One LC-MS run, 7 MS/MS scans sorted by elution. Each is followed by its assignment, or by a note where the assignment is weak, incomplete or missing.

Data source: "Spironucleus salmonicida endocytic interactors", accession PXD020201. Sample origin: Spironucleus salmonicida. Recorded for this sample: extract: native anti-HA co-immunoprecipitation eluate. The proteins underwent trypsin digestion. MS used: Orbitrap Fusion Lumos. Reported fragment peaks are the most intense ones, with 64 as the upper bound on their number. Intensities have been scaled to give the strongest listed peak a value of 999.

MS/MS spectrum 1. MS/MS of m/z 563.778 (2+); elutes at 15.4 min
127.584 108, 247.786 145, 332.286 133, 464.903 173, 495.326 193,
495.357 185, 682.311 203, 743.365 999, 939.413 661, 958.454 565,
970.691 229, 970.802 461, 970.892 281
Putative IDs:
1) APSQPNDLER - 60%
Annotation: 743.365 y6+, 958.454 y8+

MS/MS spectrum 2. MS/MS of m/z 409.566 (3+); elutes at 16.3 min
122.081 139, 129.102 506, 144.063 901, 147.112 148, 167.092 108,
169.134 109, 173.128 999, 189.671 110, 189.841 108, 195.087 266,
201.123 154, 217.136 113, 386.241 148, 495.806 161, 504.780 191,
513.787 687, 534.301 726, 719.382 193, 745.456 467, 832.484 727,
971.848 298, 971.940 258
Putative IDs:
1) SLGHSTVRLEK - 90%
PTMs: none
Chemical formula: C52H91N17O17
Bonds covered: 4 of 10
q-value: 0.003
Annotation: 173.128 a2+, 832.484 y7+, 513.787 y9++, 129.102 y1-H2O+, 745.456 y6+, 195.087 int. GH, 504.780 y9-H2O++, 201.123 b2+, 147.112 y1+, 167.092 int. GH-CO

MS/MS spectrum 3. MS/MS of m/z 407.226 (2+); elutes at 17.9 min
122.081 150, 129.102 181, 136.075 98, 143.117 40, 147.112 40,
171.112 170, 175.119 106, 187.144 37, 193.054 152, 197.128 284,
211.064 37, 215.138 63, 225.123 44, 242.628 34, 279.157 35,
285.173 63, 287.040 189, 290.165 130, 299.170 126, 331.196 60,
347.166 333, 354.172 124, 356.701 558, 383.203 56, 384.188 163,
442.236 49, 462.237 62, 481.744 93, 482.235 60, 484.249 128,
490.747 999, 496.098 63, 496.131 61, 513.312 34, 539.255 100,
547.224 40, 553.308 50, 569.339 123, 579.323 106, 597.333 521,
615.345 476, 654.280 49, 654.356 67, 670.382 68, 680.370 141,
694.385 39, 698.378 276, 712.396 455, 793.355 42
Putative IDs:
1) TPERLTP - 85%
PTMs: none
Chemical formula: C35H60N10O12
Bonds covered: 5 of 6
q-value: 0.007
Annotation: 356.701 y6++, 597.333 b5+, 615.345 y5+, 712.396 y6+, 197.128 int. LT-H2O, 698.378 b6+, 171.112 a2+, 680.370 b6-H2O+, 290.165 b5-H2O++, 484.249 b4+, 299.170 b5++, 569.339 a5+, 579.323 b5-H2O+, 670.382 a6+, 215.138 int. LT, 383.203 int. PER, 694.385 y6-H2O+, 187.144 int. LT-CO, 242.628 b4++

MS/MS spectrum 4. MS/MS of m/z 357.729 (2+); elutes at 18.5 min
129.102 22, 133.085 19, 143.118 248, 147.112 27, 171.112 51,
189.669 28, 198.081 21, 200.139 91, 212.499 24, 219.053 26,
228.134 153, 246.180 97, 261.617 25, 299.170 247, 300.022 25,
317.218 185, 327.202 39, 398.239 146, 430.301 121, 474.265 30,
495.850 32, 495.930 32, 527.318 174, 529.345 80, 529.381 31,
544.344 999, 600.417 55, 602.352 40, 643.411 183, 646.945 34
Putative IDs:
1) AVNIAVK - 98%
PTMs: none
Chemical formula: C32H59N9O9
Bonds covered: 6 of 6
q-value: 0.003
Annotation: 544.344 y5+, 143.118 a2+, 299.170 int. NIA, 317.218 y3+, 643.411 y6+, 527.318 y5-NH3+, 228.134 int. NI, 398.239 b4+, 430.301 y4+, 246.180 y2+, 200.139 int. NI-CO, 171.112 b2+, 327.202 int. VNI, 147.112 y1+, 129.102 y1-H2O+

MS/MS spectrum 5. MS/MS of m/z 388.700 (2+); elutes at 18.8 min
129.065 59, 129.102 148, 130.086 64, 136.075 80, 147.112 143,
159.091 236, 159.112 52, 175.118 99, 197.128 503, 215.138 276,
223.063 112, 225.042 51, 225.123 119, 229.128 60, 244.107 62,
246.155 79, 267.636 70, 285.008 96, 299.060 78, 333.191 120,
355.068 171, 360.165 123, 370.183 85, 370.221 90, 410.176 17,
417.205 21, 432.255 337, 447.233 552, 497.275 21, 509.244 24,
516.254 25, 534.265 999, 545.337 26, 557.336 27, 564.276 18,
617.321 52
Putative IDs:
1) ELSGGWK - 65%
Annotation: 534.265 y5+, 447.233 y4+, 215.138 a2+, 159.091 imm(W), 129.102 y1-H2O+, 147.112 y1+, 333.191 y2+, 225.123 b2-H2O+, 267.636 y5++, 130.086 y1-NH3+, 244.107 int. GW, 516.254 y5-H2O+

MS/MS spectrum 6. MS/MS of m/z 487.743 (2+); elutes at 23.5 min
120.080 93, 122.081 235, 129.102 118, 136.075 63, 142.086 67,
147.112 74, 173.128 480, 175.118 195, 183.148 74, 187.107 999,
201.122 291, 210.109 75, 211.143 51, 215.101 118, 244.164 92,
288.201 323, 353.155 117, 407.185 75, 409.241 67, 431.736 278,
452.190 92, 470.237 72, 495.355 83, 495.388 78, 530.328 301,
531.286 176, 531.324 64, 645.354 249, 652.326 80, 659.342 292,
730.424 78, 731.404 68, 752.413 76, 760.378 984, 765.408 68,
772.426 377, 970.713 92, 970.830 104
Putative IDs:
1) DVDDLELR - 90%
PTMs: none
Chemical formula: C40H67N11O17
Bonds covered: 5 of 7
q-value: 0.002
Annotation: 187.107 a2+, 760.378 y6+, 288.201 y2+, 530.328 y4+, 645.354 y5+, 175.118 y1+, 215.101 b2+

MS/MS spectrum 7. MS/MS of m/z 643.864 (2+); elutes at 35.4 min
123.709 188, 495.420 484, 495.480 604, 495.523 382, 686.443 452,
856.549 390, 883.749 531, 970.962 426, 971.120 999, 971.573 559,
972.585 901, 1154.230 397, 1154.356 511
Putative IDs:
1) SDIDGLVDILVK - 90%
PTMs: none
Chemical formula: C57H99N13O20
Bonds covered: 3 of 11
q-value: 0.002
Annotation: 971.573 y9+, 686.443 y6+, 856.549 y8+